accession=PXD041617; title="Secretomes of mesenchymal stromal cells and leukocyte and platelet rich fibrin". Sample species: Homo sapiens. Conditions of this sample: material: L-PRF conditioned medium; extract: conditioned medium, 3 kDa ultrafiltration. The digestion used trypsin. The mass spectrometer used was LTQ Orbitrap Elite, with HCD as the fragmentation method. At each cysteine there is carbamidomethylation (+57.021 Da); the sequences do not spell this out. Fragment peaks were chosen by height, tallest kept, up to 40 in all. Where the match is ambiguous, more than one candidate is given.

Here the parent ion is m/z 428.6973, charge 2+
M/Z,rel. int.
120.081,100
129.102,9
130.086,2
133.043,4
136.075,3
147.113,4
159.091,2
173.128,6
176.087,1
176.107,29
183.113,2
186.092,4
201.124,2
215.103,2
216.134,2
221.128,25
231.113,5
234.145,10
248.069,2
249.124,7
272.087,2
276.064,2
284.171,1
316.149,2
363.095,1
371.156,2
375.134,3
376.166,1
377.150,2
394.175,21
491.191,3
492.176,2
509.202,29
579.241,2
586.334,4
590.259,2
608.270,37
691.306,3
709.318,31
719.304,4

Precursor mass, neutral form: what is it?
Applying (m/z − 1.00728) × 2 yields 855.380 Da.

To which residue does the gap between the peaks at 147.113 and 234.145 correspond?
Difference 87.032, in line with serine (S) (residue mass 87.032).

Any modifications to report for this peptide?
No, nothing to report.

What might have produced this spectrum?
* FTVDCSK	0.99

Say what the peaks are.
| m/z | ion |
|---|---|
| 120.081 | F immonium |
| 129.102 | y_1-H2O |
| 130.086 | y_1-NH3 |
| 133.043 | C(cam) immonium |
| 147.113 | y_1 |
| 173.128 | int(TV-CO) |
| 183.113 | int(TV-H2O) |
| 201.124 | int(TV) |
| 215.103 | int(VD) |
| 216.134 | y_2-H2O |
| 221.128 | a_2 |
| 231.113 | b_2-H2O |
| 234.145 | y_2 |
| 248.069 | int(CS) |
| 249.124 | b_2 |
| 276.064 | int(DC) |
| 316.149 | int(TVD) |
| 363.095 | int(DCS) |
| 375.134 | int(VDC) |
| 376.166 | y_3-H2O |
| 377.150 | y_3-NH3 |
| 394.175 | y_3 |
| 491.191 | y_4-H2O |
| 492.176 | y_4-NH3 |
| 509.202 | y_4 |
| 590.259 | y_5-H2O |
| 608.270 | y_5 |
| 691.306 | y_6-H2O |
| 709.318 | y_6 |

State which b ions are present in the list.
b2.